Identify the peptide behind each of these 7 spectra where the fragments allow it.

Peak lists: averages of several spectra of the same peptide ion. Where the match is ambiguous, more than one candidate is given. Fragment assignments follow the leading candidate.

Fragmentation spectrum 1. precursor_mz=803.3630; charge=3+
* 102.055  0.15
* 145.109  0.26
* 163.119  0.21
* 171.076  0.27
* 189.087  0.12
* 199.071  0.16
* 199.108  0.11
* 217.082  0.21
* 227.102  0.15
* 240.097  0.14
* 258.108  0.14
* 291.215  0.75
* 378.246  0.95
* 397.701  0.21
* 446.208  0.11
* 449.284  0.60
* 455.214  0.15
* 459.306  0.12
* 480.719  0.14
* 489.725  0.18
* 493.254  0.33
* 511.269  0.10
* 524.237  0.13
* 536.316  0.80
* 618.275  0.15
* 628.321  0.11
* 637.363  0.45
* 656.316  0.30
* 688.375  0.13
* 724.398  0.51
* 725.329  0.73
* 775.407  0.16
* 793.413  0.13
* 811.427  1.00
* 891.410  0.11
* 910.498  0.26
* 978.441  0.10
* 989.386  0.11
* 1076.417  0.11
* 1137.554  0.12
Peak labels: 102.055 = immonium E; 145.109 = cleaved tag; 171.076 = int(ST-H2O); 189.087 = int(ST); 199.071 = int(SE-H2O); 217.082 = int(SE); 291.215 = y1; 378.246 = y2; 397.701 = y7-NH3²⁺; 449.284 = y3; 493.254 = b3; 511.269 = y9-H2O²⁺; 536.316 = y4; 628.321 = a4; 637.363 = y5; 656.316 = b4; 724.398 = y6; 811.427 = y7; 910.498 = y8; 989.386 = b7-H2O; 1076.417 = b8-H2O
First choice: (itraq4)-SFNYS(ph)PSSSTSEVSSTSASK(itraq4) (95%)

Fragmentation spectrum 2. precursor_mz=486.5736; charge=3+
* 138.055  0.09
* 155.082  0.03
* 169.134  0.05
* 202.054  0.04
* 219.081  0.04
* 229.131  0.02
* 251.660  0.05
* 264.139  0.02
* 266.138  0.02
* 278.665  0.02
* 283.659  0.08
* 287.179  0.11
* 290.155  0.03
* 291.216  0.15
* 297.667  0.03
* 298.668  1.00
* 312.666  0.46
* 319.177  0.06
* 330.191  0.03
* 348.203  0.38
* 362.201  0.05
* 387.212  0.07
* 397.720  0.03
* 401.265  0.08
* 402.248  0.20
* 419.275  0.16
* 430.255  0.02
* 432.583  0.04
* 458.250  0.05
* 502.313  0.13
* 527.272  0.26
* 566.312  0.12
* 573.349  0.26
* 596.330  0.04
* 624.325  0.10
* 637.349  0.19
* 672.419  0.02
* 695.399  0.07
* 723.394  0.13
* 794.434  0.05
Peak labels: 251.660 = y3-CH4SO²⁺; 283.659 = y3²⁺; 287.179 = y4-CH4SO²⁺; 291.216 = y1; 319.177 = y4²⁺; 330.191 = b2; 387.212 = b3; 401.265 = y2-H2O; 402.248 = y2-NH3; 419.275 = y2; 430.255 = a4; 458.250 = b4; 502.313 = y3-CH4SO; 527.272 = b5-H3PO4; 566.312 = y3; 573.349 = y4-CH4SO; 624.325 = b6-H3PO4; 637.349 = y4; 672.419 = y5-CH4SO; 723.394 = b7-H3PO4; 794.434 = b8-H3PO4
First choice: (itraq4)-GQGAS(ph)PVAM(ox)QK(itraq4) (99%)

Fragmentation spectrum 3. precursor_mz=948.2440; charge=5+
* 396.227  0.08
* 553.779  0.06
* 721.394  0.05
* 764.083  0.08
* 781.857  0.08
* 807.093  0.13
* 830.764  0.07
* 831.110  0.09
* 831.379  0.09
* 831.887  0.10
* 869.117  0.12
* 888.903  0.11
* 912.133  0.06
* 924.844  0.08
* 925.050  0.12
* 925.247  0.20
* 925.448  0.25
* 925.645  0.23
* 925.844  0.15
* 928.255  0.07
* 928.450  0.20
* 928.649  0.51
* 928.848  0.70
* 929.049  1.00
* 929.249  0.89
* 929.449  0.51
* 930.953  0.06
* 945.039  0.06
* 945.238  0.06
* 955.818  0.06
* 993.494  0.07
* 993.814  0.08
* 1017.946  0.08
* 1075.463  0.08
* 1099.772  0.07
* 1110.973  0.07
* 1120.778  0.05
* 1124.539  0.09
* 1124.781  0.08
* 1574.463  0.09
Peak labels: 396.227 = y6²⁺; 553.779 = y9²⁺; 721.394 = b15³⁺; 764.083 = b16³⁺; 781.857 = y13-H3PO4²⁺; 807.093 = b17³⁺; 830.764 = b18³⁺; 831.110 = b18³⁺+i; 831.379 = y14-H3PO4²⁺; 831.887 = y14-H3PO4²⁺+i; 869.117 = b19³⁺; 888.903 = y15-H3PO4²⁺; 912.133 = b20³⁺; 928.649 = prec-H3PO4⁵⁺; 928.848 = prec-H3PO4⁵⁺+i; 929.049 = prec-H3PO4⁵⁺+2i; 929.249 = prec-H3PO4⁵⁺+3i; 993.494 = b22³⁺; 993.814 = b22³⁺+i; 1017.946 = y17-H3PO4²⁺; 1075.463 = y18-H3PO4²⁺; 1110.973 = y19-H3PO4²⁺
First choice: (itraq4)-TSPEFSQPLK(itraq4)K(itraq4)VEEEQEADEEDVS(ph)EEEAEDREGASK(itraq4) (60%); else (itraq4)-TSPEFSQPLK(itraq4)K(itraq4)VEEEQEADEEDVSEEEAEDREGAS(ph)K(itraq4) (25%)

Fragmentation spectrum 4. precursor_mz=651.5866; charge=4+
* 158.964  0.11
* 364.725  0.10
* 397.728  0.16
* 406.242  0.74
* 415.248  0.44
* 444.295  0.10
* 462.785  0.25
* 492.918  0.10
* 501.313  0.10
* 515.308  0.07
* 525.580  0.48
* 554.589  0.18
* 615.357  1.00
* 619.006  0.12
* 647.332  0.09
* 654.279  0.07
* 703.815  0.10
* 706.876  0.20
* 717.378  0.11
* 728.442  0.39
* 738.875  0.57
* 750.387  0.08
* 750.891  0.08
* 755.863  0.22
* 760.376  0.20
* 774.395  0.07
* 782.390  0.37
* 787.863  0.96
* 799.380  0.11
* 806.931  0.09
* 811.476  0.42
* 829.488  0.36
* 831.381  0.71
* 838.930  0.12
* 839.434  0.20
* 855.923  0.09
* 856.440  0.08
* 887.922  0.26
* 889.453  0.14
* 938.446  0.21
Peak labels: 415.248 = int(ITLS); 444.295 = b3; 501.313 = b4; 525.580 = y13³⁺; 554.589 = y14³⁺; 615.357 = b5; 647.332 = prec-NH3⁴⁺; 654.279 = y10²⁺; 703.815 = y11²⁺; 728.442 = b6; 738.875 = y13-H3PO4²⁺; 755.863 = y13-CH4SO²⁺; 760.376 = y6; 782.390 = y14-H3PO4²⁺; 787.863 = y13²⁺; 799.380 = y14-CH4SO²⁺; 811.476 = b7-H2O; 829.488 = b7; 831.381 = y14²⁺; 838.930 = y15-H3PO4²⁺; 839.434 = y15-H3PO4²⁺+i; 855.923 = y15-CH4SO²⁺; 887.922 = y15²⁺; 889.453 = y16-H3PO4²⁺; 938.446 = y16²⁺
First choice: (itraq4)-VSIGNITLSPAVSRHS(ph)PVQM(ox)NR (80%); else (itraq4)-VSIGNITLSPAVS(ph)RHSPVQM(ox)NR (10%)

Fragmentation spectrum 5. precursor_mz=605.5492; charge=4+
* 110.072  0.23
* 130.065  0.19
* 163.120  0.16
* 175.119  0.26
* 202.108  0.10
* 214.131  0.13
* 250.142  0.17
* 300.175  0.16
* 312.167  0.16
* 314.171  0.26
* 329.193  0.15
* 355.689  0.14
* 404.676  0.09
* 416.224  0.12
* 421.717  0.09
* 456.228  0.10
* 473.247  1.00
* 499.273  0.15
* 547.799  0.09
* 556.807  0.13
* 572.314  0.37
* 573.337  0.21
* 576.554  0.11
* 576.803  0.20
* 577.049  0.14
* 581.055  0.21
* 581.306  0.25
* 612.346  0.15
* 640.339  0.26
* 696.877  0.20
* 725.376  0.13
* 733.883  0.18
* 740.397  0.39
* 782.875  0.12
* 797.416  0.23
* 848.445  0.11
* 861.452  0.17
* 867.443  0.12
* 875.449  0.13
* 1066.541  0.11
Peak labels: 175.119 = y1; 214.131 = y2-H2O; 250.142 = b3-H3PO4²⁺; 312.167 = y3-NH3; 314.171 = b4-H3PO4²⁺; 329.193 = y3; 404.676 = b5-H2O²⁺; 416.224 = y4; 421.717 = b6-H3PO4²⁺; 473.247 = y5; 499.273 = b3-H3PO4; 572.314 = y6; 581.055 = prec-H3PO4⁴⁺; 581.306 = prec-H3PO4⁴⁺+i; 640.339 = y13²⁺; 696.877 = y14²⁺; 733.883 = b13-H3PO4²⁺; 740.397 = y15²⁺; 782.875 = b13²⁺; 797.416 = y16²⁺; 875.449 = b15-H3PO4²⁺; 1066.541 = y11
First choice: (itraq4)-RES(ph)QTNSLGRPGGPWVGSPGR (95%)

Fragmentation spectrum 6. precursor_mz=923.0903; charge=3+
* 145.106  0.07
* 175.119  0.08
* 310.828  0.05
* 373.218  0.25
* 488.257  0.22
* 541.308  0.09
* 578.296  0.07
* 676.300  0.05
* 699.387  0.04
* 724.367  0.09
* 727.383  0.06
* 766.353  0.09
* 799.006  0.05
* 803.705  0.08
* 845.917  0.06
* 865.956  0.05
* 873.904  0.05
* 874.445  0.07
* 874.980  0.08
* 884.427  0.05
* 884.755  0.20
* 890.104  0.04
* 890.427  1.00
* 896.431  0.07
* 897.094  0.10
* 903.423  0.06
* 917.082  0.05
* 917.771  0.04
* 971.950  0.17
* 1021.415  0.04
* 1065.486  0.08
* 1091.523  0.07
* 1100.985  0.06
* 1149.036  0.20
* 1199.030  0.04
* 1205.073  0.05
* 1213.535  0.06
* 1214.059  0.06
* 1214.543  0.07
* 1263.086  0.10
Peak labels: 145.106 = cleaved tag; 175.119 = y1; 373.218 = b2; 488.257 = y6; 541.308 = b4; 676.300 = b10²⁺; 699.387 = a5; 724.367 = y14-H3PO4²⁺; 727.383 = b5; 799.006 = y21³⁺; 845.917 = y16-H3PO4²⁺; 890.427 = prec-H3PO4³⁺; 903.423 = y17-H3PO4²⁺; 917.082 = prec-H2O³⁺; 971.950 = y18-H3PO4²⁺; 1091.523 = b17-H3PO4²⁺; 1149.036 = y21-H3PO4²⁺; 1213.535 = y22-H3PO4²⁺
First choice: (itraq4)-VEPAWHDQDETSS(ph)VK(itraq4)SDGAGGAR (30%); else (itraq4)-VEPAWHDQDETS(ph)SVK(itraq4)SDGAGGAR (25%); else (itraq4)-VEPAWHDQDETSSVK(itraq4)S(ph)DGAGGAR (20%); else (itraq4)-VEPAWHDQDET(ph)SSVK(itraq4)SDGAGGAR (10%)

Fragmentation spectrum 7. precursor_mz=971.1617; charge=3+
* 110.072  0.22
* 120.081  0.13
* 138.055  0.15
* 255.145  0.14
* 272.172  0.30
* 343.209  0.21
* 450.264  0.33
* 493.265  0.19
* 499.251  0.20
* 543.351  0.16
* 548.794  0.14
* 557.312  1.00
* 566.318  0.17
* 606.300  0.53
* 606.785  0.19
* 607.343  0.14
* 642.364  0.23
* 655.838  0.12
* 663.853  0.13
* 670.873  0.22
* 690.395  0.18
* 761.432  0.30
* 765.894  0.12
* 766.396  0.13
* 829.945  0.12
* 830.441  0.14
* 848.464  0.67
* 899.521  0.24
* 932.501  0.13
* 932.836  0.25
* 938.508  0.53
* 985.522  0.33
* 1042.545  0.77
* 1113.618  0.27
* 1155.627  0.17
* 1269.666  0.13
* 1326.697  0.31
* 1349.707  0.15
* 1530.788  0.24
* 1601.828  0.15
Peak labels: 110.072 = immonium H; 120.081 = immonium F; 255.145 = y2-NH3; 272.172 = y2; 343.209 = y3; 450.264 = b6-H3PO4²⁺; 493.265 = y9²⁺; 499.251 = b6²⁺; 543.351 = b3-H3PO4; 548.794 = b7²⁺; 557.312 = b8-H3PO4²⁺; 606.300 = b8²⁺; 642.364 = b10-H3PO4²⁺; 655.838 = b9²⁺; 663.853 = y13²⁺; 670.873 = b11-H3PO4²⁺; 690.395 = y6; 761.432 = y7; 765.894 = y15²⁺; 766.396 = y15²⁺+i; 829.945 = b14-H3PO4²⁺; 830.441 = y8-H2O; 848.464 = y8; 899.521 = b6-H3PO4; 938.508 = prec-H3PO4³⁺; 985.522 = y9; 1042.545 = y10; 1113.618 = b8-H3PO4; 1155.627 = y11; 1269.666 = y12; 1326.697 = y13; 1530.788 = y15; 1601.828 = y16
First choice: (itraq4)-K(itraq4)GS(ph)LQDVDVAGFGNLGHSASFLAPR (99%)

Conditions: The sample was obtained from Mus musculus. Which fragmentation method? HCD.